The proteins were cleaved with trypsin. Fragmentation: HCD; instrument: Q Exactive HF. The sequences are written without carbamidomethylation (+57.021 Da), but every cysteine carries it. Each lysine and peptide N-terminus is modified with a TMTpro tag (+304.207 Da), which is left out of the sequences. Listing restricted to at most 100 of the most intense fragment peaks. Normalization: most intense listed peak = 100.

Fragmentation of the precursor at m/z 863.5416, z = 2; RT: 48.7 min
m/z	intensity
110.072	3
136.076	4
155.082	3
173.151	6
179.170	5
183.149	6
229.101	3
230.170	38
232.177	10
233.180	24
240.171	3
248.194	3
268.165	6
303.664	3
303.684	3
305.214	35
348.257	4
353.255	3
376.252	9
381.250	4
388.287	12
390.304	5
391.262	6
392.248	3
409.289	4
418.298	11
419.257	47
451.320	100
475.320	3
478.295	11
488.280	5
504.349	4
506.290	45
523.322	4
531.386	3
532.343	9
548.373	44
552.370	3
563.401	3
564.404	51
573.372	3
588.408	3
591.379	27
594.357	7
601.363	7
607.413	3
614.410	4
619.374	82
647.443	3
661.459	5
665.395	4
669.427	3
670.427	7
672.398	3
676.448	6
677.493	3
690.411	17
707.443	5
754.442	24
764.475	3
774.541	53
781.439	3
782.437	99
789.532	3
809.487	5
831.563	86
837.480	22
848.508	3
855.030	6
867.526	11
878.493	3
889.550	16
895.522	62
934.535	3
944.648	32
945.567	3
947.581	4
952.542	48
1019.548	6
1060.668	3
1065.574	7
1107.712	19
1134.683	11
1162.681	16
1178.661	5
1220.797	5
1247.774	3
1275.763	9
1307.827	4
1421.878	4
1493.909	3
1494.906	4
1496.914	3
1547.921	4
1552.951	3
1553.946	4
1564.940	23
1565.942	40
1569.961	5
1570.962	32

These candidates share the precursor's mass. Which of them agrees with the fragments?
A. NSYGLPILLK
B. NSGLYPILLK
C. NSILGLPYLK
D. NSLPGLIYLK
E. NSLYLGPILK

E, sequence NSLYLGPILK.

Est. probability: 99%
Peak labels: 136.08 imm. Y | 155.08 int(GP) | 268.17 int(LGP) | 305.21 tag ion | 381.25 int(LGPI) | 391.26 a1 | 419.26 b1 | 451.32 y1 | 478.30 a2 | 488.28 b2-H2O | 506.29 b2 | 564.40 y2 | 591.38 a3 | 601.36 b3-H2O | 619.37 b3 | 677.49 y3 | 754.44 a4 | 774.54 y4 | 782.44 b4 | 831.56 y5 | 855.03 prec-NH3++ | 867.53 a5 | 878.49 b5-NH3 | 895.52 b5 | 934.54 b6-H2O | 944.65 y6 | 952.54 b6 | 1107.71 y7 | 1134.68 a8 | 1162.68 b8 | 1220.80 y8 | 1247.77 a9 | 1275.76 b9 | 1307.83 y9